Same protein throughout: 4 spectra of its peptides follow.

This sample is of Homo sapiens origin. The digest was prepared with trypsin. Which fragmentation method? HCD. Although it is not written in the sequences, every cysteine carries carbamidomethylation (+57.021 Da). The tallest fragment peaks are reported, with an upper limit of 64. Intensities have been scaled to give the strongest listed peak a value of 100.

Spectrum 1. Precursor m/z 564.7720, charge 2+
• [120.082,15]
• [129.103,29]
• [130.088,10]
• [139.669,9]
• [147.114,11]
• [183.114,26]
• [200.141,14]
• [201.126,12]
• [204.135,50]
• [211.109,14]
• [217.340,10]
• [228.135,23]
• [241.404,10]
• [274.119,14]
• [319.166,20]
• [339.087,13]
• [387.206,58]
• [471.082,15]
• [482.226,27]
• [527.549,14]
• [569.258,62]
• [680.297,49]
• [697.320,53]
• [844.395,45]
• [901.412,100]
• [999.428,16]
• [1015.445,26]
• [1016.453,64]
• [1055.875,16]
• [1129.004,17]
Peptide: LNGFQSYN[+0.9840]GK, 99%
Peaks accounted for: 147.114 = y1, 204.135 = y2, 319.166 = y3, 482.226 = y4, 569.258 = y5, 697.320 = y6, 844.395 = y7, 901.412 = y8, 1015.445 = y9, 228.135 = b2, 129.103 = y1-H2O, 130.088 = y1-NH3, 680.297 = y6-NH3, 211.109 = b2-NH3, 200.141 = a2, 120.082 = imm F

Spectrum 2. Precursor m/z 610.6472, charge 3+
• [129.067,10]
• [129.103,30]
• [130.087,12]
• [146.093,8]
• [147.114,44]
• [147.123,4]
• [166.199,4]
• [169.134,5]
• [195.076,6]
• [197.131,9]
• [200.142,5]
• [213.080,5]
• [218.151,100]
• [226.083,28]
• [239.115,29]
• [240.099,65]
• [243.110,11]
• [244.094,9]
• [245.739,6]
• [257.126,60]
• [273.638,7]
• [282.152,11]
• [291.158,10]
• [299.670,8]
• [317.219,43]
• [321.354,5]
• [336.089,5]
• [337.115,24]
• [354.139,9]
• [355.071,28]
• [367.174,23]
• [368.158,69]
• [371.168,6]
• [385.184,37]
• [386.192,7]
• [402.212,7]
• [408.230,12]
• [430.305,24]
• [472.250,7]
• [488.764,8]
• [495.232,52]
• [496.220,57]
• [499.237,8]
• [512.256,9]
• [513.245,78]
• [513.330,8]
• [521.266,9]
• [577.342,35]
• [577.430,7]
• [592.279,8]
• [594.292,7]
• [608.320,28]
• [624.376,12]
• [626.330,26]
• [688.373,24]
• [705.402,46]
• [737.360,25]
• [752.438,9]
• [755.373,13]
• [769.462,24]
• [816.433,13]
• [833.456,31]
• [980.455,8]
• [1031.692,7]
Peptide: QQQQIENQQQM[+15.9949]LVAK, 99%
Peaks accounted for: 147.114 = y1, 218.151 = y2, 317.219 = y3, 430.305 = y4, 577.342 = y5, 705.402 = y6, 833.456 = y7, 257.126 = b2, 385.184 = b3, 513.245 = b4, 626.330 = b5, 755.373 = b6, 129.103 = y1-H2O, 130.087 = y1-NH3, 200.142 = y2-H2O, 688.373 = y6-NH3, 769.462 = y7-CH4SO, 816.433 = y7-NH3, 594.292 = y10-NH3++, 239.115 = b2-H2O, 240.099 = b2-NH3, 367.174 = b3-H2O, 368.158 = b3-NH3, 495.232 = b4-H2O, 496.220 = b4-NH3, 608.320 = b5-H2O, 737.360 = b6-H2O, 980.455 = b8-NH3, 226.083 = internal EN-H2O, 243.110 = internal NQ, 244.094 = internal EN, 371.168 = internal NQQ

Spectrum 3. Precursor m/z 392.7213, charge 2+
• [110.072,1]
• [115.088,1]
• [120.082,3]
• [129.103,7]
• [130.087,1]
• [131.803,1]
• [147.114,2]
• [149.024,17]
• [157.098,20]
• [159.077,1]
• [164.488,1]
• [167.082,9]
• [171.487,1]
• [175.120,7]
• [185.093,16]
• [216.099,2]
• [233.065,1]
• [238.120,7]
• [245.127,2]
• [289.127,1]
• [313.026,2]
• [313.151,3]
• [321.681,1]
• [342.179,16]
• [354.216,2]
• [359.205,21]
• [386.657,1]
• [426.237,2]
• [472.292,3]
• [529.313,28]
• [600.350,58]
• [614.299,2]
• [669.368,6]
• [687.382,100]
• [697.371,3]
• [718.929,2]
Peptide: PSAGLPSR, 99%
Peaks accounted for: 175.120 = y1, 359.205 = y3, 472.292 = y4, 529.313 = y5, 600.350 = y6, 687.382 = y7, 185.093 = b2, 313.151 = b4, 426.237 = b5, 245.127 = y2-NH3, 342.179 = y3-NH3, 669.368 = y7-H2O, 167.082 = b2-H2O, 238.120 = b3-H2O, 157.098 = a2, 159.077 = internal SA, 216.099 = internal SAG

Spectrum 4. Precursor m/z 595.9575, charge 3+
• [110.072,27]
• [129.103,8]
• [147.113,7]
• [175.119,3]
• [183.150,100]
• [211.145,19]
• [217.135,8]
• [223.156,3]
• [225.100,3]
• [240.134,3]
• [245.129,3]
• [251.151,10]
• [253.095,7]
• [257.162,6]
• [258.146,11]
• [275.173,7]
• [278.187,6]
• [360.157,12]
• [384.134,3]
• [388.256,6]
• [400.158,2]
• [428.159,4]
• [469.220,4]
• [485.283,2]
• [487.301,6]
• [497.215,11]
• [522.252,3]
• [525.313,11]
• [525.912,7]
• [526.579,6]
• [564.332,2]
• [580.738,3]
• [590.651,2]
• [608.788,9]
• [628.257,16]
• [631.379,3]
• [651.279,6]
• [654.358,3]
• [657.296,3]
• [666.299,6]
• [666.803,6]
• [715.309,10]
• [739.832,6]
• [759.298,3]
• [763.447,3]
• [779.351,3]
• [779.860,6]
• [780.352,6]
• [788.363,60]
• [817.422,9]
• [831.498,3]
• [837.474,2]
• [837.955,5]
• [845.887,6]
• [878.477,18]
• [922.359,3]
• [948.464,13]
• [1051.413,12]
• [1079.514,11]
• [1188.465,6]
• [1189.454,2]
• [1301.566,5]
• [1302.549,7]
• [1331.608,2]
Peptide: PIPFDHMMYEHLQK, 99%
Peaks accounted for: 147.113 = y1, 275.173 = y2, 388.256 = y3, 525.313 = y4, 654.358 = y5, 817.422 = y6, 948.464 = y7, 1079.514 = y8, 608.788 = y9++, 1331.608 = y10, 666.299 = y10++, 739.832 = y11++, 788.363 = y12++, 525.912 = y12+++, 211.145 = b2, 129.103 = y1-H2O, 257.162 = y2-H2O, 258.146 = y2-NH3, 657.296 = y10-H2O++, 779.351 = y12-H2O++, 183.150 = a2, 217.135 = internal PF-CO, 223.156 = internal HL-CO, 225.100 = internal DH-CO, 245.129 = internal PF, 251.151 = internal HL, 253.095 = internal DH, 360.157 = internal PFD, 384.134 = internal DHM, 497.215 = internal PFDH, 628.257 = internal PFDHM, 759.298 = internal PFDHMM, 110.072 = imm H, 666.803 = y10++ isotope

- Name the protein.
  Apoptosis-stimulating of p53 protein 1 (PPP1R13B, Q96KQ4).

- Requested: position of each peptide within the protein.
  PIPFDHMMYEHLQK (55-68), QQQQIENQQQMLVAK (138-152), LNGFQSYNGK (250-259), PSAGLPSR (490-497).

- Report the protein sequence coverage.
  The coverage comes to 47 of 1090 residues, or 4%.